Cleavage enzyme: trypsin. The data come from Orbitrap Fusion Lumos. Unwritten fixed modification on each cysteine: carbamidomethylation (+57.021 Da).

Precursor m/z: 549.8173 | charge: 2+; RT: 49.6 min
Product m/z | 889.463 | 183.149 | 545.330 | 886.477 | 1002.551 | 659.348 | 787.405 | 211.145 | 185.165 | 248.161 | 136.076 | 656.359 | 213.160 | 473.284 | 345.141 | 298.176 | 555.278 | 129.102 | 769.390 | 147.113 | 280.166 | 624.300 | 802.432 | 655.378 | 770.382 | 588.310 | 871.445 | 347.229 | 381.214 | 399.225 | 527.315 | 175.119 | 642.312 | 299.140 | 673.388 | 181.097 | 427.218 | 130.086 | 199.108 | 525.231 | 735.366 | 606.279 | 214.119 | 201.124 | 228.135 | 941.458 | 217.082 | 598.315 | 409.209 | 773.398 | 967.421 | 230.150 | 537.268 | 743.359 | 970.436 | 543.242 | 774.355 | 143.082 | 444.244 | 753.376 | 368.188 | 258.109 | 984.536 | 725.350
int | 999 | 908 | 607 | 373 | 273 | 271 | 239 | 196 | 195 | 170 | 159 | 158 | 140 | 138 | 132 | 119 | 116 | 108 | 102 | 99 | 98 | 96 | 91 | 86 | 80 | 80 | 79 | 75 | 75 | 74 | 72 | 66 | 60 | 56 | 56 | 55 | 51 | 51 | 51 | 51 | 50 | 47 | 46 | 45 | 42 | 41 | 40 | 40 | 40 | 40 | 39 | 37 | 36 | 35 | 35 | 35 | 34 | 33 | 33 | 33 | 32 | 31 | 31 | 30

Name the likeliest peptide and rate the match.
VIVQADGQIR
Match probability: 99%

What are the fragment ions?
[(175.12, "y1"), (185.17, "a2"), (213.16, "b2"), (473.28, "y4"), (588.31, "y5"), (659.35, "y6"), (769.39, "y7-H2O"), (770.38, "y7-NH3"), (787.41, "y7"), (886.48, "y8")]

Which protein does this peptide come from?
Glutamine amidotransferase type-2 domain-containing protein (g.40420, A0A1B6H283, Cuerna arida), residues 907 to 916 (other genes whose proteins hold it: 1).